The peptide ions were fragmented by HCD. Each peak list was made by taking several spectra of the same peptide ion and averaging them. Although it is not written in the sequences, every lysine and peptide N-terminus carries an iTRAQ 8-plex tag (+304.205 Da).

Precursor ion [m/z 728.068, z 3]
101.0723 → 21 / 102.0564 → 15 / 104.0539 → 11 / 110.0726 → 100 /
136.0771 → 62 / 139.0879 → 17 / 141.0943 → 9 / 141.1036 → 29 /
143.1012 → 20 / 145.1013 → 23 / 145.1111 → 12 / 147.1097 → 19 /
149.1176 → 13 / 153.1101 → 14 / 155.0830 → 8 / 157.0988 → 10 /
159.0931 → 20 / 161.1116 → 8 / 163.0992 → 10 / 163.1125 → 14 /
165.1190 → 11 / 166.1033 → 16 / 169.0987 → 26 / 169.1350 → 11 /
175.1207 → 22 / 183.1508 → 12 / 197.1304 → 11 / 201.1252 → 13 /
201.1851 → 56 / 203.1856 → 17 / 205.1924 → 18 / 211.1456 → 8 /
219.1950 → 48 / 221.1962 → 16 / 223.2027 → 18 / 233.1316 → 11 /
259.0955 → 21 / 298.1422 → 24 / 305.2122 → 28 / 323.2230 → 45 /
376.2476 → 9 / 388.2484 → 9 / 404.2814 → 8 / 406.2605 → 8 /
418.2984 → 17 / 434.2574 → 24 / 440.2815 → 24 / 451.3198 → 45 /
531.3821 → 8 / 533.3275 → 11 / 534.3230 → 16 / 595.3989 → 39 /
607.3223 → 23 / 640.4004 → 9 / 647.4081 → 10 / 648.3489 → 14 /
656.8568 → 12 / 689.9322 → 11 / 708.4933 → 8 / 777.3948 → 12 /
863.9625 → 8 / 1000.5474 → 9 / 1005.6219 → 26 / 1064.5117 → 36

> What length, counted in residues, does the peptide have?
The peptide has 17 residues.

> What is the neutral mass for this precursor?
The m/z less the proton mass (1.00728), all multiplied by 3, is 2181.182 Da.

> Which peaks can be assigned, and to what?
y1+ 175.12, y5+ 595.40, y6+ 708.49, y9+ 1005.62, b1+ 434.26, b2+ 533.33, b3+ 648.35, b4+ 777.39, b7+ 1064.51, a1+ 406.26, imm. E 102.06, tag ion 305.21

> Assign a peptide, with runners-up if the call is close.
EVDETADLPAELPPLLR
Reliability: 99%
Competing matches: none close

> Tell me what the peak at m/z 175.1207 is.
m/z 175.1207 is labelled y1+, which refers to the last residue (R), charge 1+.

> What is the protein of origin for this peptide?
Single-stranded-DNA-specific exonuclease RecJ (recJ, P21893), residues 11 to 27.

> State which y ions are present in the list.
y1, y5, y6 and y9.